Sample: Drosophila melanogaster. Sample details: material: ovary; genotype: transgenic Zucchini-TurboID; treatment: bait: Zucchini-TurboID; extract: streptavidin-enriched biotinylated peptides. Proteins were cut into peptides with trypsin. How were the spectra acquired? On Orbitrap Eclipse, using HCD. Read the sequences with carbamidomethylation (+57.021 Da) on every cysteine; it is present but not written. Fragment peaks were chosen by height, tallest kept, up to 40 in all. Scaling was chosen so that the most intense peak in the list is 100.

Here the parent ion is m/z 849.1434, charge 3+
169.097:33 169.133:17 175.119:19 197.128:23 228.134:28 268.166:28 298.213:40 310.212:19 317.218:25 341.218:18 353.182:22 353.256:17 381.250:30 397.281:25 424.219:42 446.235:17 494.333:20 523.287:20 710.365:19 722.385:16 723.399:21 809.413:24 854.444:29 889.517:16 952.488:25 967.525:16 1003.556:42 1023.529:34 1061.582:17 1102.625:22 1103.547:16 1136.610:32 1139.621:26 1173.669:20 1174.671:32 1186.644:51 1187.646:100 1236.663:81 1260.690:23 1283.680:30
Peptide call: APVLLVVEHAQQSAVNTLNMIVAK, probable
Molecular formula: C113H193N31O33S | Monoisotopic mass: 2544.4098 Da | Intensity explained: 31% | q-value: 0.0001 | From protein: ATP-dependent chromatin assembly factor large subunit (Acf, Q9V9T4) | Location: 90-113 | Neutral mass: 2544.408 Da | Order not shown by the fragments: A1-P2, V6-Q12, T17-I21, V22-K24
Peak annotations: {"169.10": "b(2)", "268.17": "b(3)", "310.21": "int. PVL", "317.22": "y(3)", "353.26": "a(4)", "381.25": "b(4)", "494.33": "b(5)", "854.44": "y(16)-17(2+)", "889.52": "y(8)", "1003.56": "y(9)", "1102.63": "y(10)", "1139.62": "y(21)(2+)", "1173.67": "y(11)", "1260.69": "y(12)"}